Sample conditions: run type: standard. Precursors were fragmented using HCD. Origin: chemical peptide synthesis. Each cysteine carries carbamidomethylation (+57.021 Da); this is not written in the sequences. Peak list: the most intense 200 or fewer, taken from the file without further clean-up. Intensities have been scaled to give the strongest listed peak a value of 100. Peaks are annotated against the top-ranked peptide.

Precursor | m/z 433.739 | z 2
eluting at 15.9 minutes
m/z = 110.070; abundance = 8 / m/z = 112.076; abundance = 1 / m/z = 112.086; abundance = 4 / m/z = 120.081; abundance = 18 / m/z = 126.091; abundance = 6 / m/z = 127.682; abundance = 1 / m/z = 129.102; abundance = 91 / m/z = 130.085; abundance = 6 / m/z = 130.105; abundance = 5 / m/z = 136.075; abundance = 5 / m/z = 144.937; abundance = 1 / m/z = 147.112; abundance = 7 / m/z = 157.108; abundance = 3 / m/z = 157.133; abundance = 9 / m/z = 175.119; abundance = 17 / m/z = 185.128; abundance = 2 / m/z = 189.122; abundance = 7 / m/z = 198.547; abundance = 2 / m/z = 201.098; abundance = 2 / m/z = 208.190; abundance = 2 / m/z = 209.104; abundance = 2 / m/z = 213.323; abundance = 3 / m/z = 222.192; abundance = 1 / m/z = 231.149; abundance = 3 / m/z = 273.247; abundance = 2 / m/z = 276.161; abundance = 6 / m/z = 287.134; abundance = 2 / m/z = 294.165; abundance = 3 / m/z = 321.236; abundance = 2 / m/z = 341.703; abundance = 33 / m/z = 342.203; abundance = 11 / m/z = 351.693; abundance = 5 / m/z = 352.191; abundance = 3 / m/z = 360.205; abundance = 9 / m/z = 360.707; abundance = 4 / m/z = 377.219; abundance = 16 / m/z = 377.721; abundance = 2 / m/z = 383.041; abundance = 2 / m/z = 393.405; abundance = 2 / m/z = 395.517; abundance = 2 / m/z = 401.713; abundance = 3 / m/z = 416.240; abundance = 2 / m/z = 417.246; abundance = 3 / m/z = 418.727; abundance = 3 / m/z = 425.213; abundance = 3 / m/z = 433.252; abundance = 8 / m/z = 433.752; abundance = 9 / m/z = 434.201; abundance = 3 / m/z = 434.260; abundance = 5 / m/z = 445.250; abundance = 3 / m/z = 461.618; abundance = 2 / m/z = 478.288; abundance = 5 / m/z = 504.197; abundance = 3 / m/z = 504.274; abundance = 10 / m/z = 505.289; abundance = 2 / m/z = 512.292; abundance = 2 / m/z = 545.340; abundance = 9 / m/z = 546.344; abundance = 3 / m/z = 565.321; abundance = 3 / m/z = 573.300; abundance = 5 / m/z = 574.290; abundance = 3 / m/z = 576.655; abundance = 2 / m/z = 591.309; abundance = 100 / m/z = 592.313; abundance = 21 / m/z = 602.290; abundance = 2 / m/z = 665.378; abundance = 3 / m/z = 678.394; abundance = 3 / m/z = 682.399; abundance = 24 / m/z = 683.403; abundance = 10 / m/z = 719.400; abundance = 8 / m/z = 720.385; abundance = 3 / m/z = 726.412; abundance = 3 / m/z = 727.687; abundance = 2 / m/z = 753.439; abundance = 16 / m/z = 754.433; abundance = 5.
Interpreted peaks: {"175.119": "y1 +R", "417.246": "y3 +LE", "504.274": "y4 +S", "591.309": "y5 +S", "719.400": "y6 +K", "360.205": "y6^2", "157.108": "y1-H2O", "287.134": "y2-NH3", "573.300": "y5-H2O", "574.290": "y5-NH3", "351.693": "y6-NH3^2", "112.086": "imm(R-NH3)", "120.081": "imm(F)", "352.191": "y6-NH3^2 isotope", "360.707": "y6^2 isotope", "592.313": "y5 isotope"}
Proposed sequence: FKSSLER (confident)
Modifications: none | Intensity explained: 36% | Bonds covered: 5 of 6 | Precursor neutral mass: 865.463 Da | Order not fixed by the main ion series: L5-E6